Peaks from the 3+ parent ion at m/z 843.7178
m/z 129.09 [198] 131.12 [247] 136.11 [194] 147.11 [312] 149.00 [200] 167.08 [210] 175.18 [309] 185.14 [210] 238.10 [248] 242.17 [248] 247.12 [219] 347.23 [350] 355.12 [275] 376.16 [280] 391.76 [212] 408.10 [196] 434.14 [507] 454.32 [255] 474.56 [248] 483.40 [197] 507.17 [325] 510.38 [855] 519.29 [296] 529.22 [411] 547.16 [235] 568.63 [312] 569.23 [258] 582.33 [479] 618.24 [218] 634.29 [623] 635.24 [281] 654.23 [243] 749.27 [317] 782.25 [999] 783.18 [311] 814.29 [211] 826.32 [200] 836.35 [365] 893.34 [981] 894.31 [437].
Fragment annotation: 175.18 -> y1, 347.23 -> y3, 434.14 -> y4, 547.16 -> y5, 634.29 -> y6, 749.27 -> y7, 836.35 -> y8, 893.34 -> y9, 826.32 -> y16^2, 247.12 -> b2, 376.16 -> b3, 507.17 -> b4, 654.23 -> b5, 782.25 -> b6, 391.76 -> b6^2, 519.29 -> b9^2, 618.24 -> b11^2, 635.24 -> y6 iso1, 783.18 -> b6 iso1, 894.31 -> y9 iso1
Shortlist:
1. VM[Oxidation]EMFQPSAVVLQC[Carbamidomethyl]GSDSLSGDR | probable, 95%
Formula: C104H169N29O38S3
Monoisotopic mass: 2528.1345 Da
Matched intensity: 57%
Source protein: Histone deacetylase 1 (Hdac1, O09106)
Position in protein: 248-270
Order taken from the database: V1-M2, S8-A9, L12-C14, G21-D22

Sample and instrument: The analysed material came from Mus musculus. The study asks how the piRNA-guided protein MIWI2 directs de novo DNA methylation of young transposable elements in male foetal germ cells. Anti-HA affinity purifications from foetal testes of mice carrying HA-tagged SPOCD1 were compared with the same purification from wild-type testes to find SPOCD1-associated proteins, with lysates treated with benzonase. Conditions of this sample: material: foetal testis; time: embryonic day 16.5; genotype: Spocd1 HA-tagged (Spocd1HA/+); treatment: benzonase; extract: anti-HA immunoprecipitation. Proteins were digested with trypsin. Tandem mass spectra were obtained on Orbitrap Fusion Lumos by means of HCD fragmentation. Fragment masses are of low resolution, good to about 0.5 m/z.